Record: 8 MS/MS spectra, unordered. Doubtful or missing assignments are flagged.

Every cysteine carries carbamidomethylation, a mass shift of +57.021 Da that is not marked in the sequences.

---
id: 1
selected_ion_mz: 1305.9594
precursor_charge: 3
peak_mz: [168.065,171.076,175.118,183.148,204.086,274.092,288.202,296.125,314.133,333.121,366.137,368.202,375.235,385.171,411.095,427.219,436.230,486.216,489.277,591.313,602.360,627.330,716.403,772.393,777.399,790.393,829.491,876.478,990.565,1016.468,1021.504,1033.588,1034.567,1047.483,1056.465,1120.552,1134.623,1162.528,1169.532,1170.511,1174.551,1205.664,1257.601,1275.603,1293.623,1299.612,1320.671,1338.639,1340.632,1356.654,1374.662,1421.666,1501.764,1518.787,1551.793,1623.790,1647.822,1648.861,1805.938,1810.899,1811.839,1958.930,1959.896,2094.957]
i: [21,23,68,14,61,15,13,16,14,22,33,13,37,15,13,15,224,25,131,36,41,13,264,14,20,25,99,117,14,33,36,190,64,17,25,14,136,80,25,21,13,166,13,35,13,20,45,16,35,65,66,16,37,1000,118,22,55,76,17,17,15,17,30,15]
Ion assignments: y1 +R (175.118), y2 +L (288.202), y3 +S (375.235), y4 +N (489.277), y5 +I (602.360), y6 +N (716.403), y7 +I (829.491), y9 +GF (1033.588), y10 +T (1134.623), y11 +A (1205.664), y12 +D (1320.671), y14 +PT (1518.787), y15 +E (1647.822), y16 +Y (1810.899), b3 +ESP (314.133), b4 +L (427.219), b6 +SL (627.330), b7 +Y (790.393), b10 +NEE (1162.528), b11 +L (1275.603), b12 +V (1374.662), y14-NH3 (1501.764), y19-NH3 2+ (1047.483), b3-H2O (296.125), b7-H2O (772.393), b9-NH3 (1016.468), b11-H2O (1257.601), b12-H2O (1356.654), internal SMN (333.121), internal PTDA (385.171), internal NEEL (486.216)
ID: ESPLSLYNEELVSMNVQGDYEPTDATGFININSLR
Confidence: very high, 99%
Formula: C170H263N43O61S
Calculated mass: 3914.8520 Da
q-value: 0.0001
Species: Homo sapiens

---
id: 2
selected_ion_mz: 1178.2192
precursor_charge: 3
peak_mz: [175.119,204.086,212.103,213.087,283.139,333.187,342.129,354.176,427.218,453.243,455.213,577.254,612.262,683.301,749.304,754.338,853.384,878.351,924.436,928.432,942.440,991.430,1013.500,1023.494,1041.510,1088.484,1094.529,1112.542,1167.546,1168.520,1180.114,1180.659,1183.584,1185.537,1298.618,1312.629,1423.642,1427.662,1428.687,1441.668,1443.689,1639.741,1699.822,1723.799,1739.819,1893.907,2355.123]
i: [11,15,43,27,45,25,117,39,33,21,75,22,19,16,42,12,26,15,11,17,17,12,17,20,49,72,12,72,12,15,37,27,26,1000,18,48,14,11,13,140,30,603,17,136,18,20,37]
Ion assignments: y1 +R (175.119), y3 +AS (333.187), y5 +ED (577.254), y7 +GD (749.304), y8 +E (878.351), y9 +L (991.430), y10 +P (1088.484), y11 +P (1185.537), y12 +I (1298.618), y13 +E (1427.662), y15 +PD (1639.741), b9 (942.440), b10 +V (1041.510), b11 +A (1112.542), b12 +A (1183.584), b13 +E (1312.629), b14 +E (1441.668), b17 +PNA (1723.799), b19 +AV (1893.907), y11-NH3 (1168.520), b9-H2O (924.436), b10-H2O (1023.494), b11-H2O (1094.529), internal PN (212.103), internal PD (213.087), internal PNA (283.139), internal PDE (342.129), internal PNAA (354.176), internal PNAAV (453.243), internal PDEI (455.213)
ID: LGLGIDEDEVAAEEPNAAVPDEIPPLEGDEDASR
Confidence: very high, 99%
Formula: C149H234N38O61
Calculated mass: 3531.6377 Da
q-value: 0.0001
Species: Homo sapiens

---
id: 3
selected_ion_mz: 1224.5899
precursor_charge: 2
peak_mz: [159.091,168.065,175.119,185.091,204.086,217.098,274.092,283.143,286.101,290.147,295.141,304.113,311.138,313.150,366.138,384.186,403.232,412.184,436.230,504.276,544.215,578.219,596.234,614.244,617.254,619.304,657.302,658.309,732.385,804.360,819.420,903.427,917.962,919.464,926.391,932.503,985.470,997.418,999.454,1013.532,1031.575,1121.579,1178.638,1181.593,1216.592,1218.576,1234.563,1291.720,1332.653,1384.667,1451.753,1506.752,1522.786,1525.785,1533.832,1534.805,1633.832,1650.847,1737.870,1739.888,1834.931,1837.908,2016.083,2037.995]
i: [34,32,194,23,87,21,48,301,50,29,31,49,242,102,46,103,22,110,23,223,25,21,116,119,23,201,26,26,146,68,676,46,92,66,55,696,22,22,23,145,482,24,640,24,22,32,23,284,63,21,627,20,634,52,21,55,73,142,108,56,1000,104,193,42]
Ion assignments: y1 +R (175.119), y2 +D (290.147), y3 +L (403.232), y4 +T (504.276), y5 +D (619.304), y6 +L (732.385), y7 +S (819.420), y8 +L (932.503), y9 +V (1031.575), y10 +F (1178.638), y11 +L (1291.720), y12 +C (1451.753), y13 +A (1522.786), y14 +Q (1650.847), y15 +S (1737.870), y16 +P (1834.931), y16 2+ (917.962), b2 +FY (311.138), b3 +T (412.184), b5 +SD (614.244), b8 +PSQ (926.391), b9 +A (997.418), y14-NH3 (1633.832), b5-H2O (596.234), a2 (283.143), a3 (384.186), internal PS (185.091), internal TSD-H2O (286.101), internal PSQ-H2O (295.141), internal TSD (304.113), internal PSQ (313.150), internal PSQAC (544.215), internal PSQACL (657.302)
ID: FYTSDPSQACLFVLSLDTLDR
Confidence: very high, 99%
Formula: C109H166N26O36S
Calculated mass: 2447.1679 Da
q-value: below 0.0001
Species: Homo sapiens

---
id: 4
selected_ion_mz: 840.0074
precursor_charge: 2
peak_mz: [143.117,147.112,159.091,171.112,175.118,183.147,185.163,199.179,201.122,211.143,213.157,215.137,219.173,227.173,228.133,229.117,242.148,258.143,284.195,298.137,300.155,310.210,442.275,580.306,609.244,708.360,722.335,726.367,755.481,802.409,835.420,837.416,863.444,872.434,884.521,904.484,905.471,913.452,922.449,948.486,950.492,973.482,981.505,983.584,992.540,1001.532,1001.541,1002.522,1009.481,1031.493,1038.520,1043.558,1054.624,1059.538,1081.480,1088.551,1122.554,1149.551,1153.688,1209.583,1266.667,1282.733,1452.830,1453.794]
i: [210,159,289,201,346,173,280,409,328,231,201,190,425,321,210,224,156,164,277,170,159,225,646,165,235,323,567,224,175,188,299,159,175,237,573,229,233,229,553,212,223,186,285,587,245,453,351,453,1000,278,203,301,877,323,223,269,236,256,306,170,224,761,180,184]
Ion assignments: y1 +R (175.118), y4 +PGI (442.275), y7 +SLL (755.481), y8 +E (884.521), y9 +V (983.584), y10 +A (1054.624), y11 +V (1153.688), y12 +E (1282.733), y14 +GI (1452.830), b2 +IL (227.173), b3 +G (284.195), a2 (199.179), internal GIE (300.155)
ID: ILGIEVAVESLLPGIR
Confidence: very high, 99%
Formula: C77H135N19O22
Calculated mass: 1678.0029 Da
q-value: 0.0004
Species: Homo sapiens

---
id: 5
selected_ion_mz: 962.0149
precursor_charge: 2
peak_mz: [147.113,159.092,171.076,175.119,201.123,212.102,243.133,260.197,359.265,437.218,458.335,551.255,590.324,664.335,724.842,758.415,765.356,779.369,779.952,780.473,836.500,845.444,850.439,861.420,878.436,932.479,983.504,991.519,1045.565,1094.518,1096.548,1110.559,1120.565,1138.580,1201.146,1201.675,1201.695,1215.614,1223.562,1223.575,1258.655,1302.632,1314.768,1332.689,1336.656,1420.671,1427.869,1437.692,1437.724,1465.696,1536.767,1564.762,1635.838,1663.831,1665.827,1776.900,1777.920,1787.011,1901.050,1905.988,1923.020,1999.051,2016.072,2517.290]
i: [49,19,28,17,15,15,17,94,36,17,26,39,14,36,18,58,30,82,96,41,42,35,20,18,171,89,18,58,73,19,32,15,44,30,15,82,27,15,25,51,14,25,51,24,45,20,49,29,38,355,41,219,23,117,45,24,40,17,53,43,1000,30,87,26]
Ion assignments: y1 +K (147.113), y2 +L (260.197), y3 +V (359.265), y4 +V (458.335), b9 (1094.518), b10 +E (1223.575), b11 +L (1336.656), b12 +E (1465.696), b13 +V (1564.762), b14 +V (1663.831), b15 +L (1776.900), b12-NH3 2+ (724.842), a12 (1437.692), a13 (1536.767), a14 (1635.838), parent (1923.020)
ID: YGNFDILRDELEVVLK
Confidence: high, 90%
Formula: C88H139N21O27
Calculated mass: 1922.0149 Da
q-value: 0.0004
Species: Homo sapiens

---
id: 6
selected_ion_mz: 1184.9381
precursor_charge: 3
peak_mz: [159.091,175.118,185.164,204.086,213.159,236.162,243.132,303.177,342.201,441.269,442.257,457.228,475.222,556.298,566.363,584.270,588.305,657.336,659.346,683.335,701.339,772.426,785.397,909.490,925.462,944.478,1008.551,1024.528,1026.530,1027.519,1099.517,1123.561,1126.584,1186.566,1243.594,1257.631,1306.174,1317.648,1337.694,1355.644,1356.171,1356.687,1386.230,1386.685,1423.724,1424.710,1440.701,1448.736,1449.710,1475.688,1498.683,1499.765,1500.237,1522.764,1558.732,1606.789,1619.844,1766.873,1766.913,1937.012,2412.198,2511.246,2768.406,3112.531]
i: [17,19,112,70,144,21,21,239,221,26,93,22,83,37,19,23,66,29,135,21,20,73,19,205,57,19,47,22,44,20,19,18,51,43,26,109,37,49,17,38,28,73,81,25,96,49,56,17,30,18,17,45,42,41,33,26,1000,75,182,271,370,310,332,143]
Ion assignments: y1 +R (175.118), y2 +Q (303.177), y4 +GD (475.222), y5 +L (588.305), y6 +A (659.346), y7 +L (772.426), y8 +H (909.490), y9 +V (1008.551), y13 (1423.724), y15 +PV (1619.844), y16 +F (1766.913), y18 +GL (1937.012), y19 2+ +D (1026.530), y21 2+ +SL (1126.584), y22 +C (2412.198), y23 +V (2511.246), y25 2+ +TV (1356.171), y26 +G (2768.406), y27 2+ +Q (1448.736), y29 +DT (3112.531), b2 +VL (213.159), b3 +E (342.201), b4 +V (441.269), b5 +D (556.298), b6 +T (657.336), b7 +Q (785.397), b9-H2O (925.462), b10-H2O (1024.528), a2 (185.164), internal LE (243.132), internal LEVD (457.228)
ID: VLEVDTQGTVVCSLDGLFPVSEAQVHLALGDQR
Confidence: very high, 99%
Formula: C154H250N42O52S
Calculated mass: 3551.7930 Da
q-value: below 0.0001
Species: Homo sapiens

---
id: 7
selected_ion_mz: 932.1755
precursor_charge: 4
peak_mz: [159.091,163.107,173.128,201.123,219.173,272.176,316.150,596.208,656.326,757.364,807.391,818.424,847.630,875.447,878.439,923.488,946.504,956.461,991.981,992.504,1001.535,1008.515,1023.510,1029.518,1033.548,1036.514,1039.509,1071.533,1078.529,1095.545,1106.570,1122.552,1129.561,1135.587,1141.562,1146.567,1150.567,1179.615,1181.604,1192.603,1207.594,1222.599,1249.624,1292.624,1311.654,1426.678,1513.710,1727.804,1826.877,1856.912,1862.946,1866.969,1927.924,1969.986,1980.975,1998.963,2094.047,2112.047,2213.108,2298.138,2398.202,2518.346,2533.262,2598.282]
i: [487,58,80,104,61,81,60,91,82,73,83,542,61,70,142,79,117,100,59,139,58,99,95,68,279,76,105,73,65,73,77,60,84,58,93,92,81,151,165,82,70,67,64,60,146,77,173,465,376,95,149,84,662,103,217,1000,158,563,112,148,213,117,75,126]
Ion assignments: y7 (818.424), y8 +K (946.504), y9 +S (1033.548), y11 +MF (1311.654), y11 2+ (656.326), y12 +D (1426.678), y13 +S (1513.710), y13 2+ (757.364), y15 +DV (1727.804), y16 +V (1826.877), y17 +T (1927.924), y18 +A (1998.963), y19 +L (2112.047), y20 +W (2298.138), b5 (596.208), y18-H2O (1980.975), y19-H2O (2094.047), internal TV-CO (173.128), internal TV (201.123), internal TVD (316.150), imm. W (159.091)
ID: GTCNYYANSYSFWLATVDVSDMFSKP[Oxidation]QSETLK
Confidence: high, 90%
Formula: C166H241N39O55S2
Calculated mass: 3724.6702 Da
Species: Homo sapiens

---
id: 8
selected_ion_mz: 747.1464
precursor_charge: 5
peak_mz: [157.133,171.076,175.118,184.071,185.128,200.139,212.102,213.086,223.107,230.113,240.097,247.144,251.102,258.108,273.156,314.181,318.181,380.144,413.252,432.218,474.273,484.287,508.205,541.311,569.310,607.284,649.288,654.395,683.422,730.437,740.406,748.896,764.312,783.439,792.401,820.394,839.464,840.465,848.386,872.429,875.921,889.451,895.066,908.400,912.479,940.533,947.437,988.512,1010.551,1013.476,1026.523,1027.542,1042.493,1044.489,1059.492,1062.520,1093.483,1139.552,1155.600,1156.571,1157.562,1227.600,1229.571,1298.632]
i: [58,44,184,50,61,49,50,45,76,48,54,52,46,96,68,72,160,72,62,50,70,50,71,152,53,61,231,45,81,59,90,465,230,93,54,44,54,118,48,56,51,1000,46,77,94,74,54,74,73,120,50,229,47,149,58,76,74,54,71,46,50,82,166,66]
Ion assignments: y1 +R (175.118), y7 (649.288), y8 +D (764.312), y18 2+ (908.400), y20 2+ +PL (1013.476), b2 +QE (258.108), b28 3+ (947.437), y5-H2O 2+ (223.107), b2-H2O (240.097), a2 (230.113)
ID: QEASTGQSPEDHASLAPPLSPDHSSLEAKDGESGGSR
Confidence: low, 60%

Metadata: The specimen is from Homo sapiens. FFPE kidney sections on PEN slides, deparaffinized; glomeruli laser-microdissected; proteins extracted by heating at 98°C in Tris/zwittergent, reduced with TCEP, alkylated with iodoacetamide, digested with trypsin/LysC; label-free LC-MS/MS on Q Exactive. Conditions of this sample: material: kidney glomeruli (laser-microdissected, FFPE biopsy); clinical group: membranous nephropathy. Peptides were produced with trypsin as the protease. Mass spectrometer used: Q Exactive.